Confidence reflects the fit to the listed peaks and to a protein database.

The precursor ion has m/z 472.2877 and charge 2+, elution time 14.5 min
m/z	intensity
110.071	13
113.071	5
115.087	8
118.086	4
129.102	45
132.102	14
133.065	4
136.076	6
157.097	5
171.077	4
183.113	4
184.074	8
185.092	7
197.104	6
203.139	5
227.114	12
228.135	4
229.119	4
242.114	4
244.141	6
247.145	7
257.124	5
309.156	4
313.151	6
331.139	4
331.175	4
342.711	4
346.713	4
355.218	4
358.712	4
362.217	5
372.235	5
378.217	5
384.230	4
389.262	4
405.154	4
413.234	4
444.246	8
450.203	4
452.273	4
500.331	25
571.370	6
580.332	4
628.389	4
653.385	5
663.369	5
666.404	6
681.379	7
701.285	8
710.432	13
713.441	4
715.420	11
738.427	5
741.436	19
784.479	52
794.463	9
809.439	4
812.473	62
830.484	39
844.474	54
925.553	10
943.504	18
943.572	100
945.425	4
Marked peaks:
ion	m/z
p+	943.572
b8+	812.473
a8+	784.479
b4+	500.331
b7+	741.436
y1+	132.102
b2-NH3+	227.114
b8-H2O+	794.463
y5+	444.246
b2+	244.141
b6-H2O+	666.404
PSGA internal	313.151
y2+	203.139
b7-H2O++	362.217
b3+	372.235
a7+	713.441
PSG internal	242.114
b6++	342.711
Possible identities:
1. SRKKPSGAL | 99%
Mods: none
Molecular formula: C40H74N14O12
Calculated mass: 942.5611 Da
Precursor error: -0.2 ppm
Cleavages seen: 6 of 8
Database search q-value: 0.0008
Protein's organism: Homo sapiens
Order not fixed by the main ion series: S1-R2, P5-S6

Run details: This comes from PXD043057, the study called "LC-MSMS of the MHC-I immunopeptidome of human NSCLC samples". The analysed material came from Homo sapiens. These peptides were analyzed without prior protease digestion. The mass spectrometer used for acquisition was orbitrap.